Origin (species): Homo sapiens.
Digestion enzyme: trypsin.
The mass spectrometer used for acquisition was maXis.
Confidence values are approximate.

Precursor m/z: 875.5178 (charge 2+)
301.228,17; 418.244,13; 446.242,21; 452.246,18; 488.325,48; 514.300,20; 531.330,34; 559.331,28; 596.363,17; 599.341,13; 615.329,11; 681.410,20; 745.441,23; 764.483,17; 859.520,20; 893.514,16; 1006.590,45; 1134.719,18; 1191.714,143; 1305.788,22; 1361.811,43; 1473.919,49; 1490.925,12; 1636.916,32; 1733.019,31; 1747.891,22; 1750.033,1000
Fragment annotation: 418.244 -> a4; 446.242 -> b4; 488.325 -> y4; 531.330 -> a5; 559.331 -> b5; 596.363 -> y10(2+); 681.410 -> y12(2+); 745.441 -> y13(2+); 893.514 -> y7; 1006.590 -> y8; 1191.714 -> y10; 1361.811 -> y12; 1636.916 -> y14; 1750.033 -> parent
Assignment: LFQGLGKLEYLLLSR, 0.99
Elemental formula: C83H136N20O21
Precursor mass error: +1.2 ppm
Matched intensity: 85%
Protein match: Insulin-like growth factor-binding protein complex acid labile subunit (IGFALS, P35858)
Protein positions: 453-467
Species: Homo sapiens
Neutral mass: 1749.021 Da
Stretches of unproven order: G6-K7, E9-L11, L12-R15